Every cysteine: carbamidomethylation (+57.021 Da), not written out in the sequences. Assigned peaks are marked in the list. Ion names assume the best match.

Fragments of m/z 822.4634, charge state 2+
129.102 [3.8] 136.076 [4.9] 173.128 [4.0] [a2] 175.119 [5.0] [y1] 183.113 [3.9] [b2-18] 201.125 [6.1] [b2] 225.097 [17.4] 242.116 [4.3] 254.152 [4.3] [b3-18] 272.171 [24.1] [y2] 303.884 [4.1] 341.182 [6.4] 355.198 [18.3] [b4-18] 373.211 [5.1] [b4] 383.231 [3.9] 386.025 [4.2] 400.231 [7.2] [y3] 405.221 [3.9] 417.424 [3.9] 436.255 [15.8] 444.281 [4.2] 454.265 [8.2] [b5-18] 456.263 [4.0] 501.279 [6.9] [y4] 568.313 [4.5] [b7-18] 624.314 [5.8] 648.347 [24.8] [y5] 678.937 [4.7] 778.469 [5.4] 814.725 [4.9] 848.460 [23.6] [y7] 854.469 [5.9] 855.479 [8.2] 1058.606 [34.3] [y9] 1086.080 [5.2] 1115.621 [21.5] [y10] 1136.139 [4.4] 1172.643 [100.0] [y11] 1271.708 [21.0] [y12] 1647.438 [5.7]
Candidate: LSATVGGPISLFTQPR
Match confidence: confident, 99%
Monoisotopic mass: 1642.9043 Da
Intensity explained: 71%
Backbone bonds with an ion: 11 of 15
Protein match: Putative uncharacterized protein LINC02908 (LINC02908, Q6ZV77)
Measured neutral mass: 1642.912 Da
Stretches of unproven order: L1-S2, A3-T4, P8-I9, S10-L11

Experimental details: This one is from Homo sapiens. Dissociation method: HCD.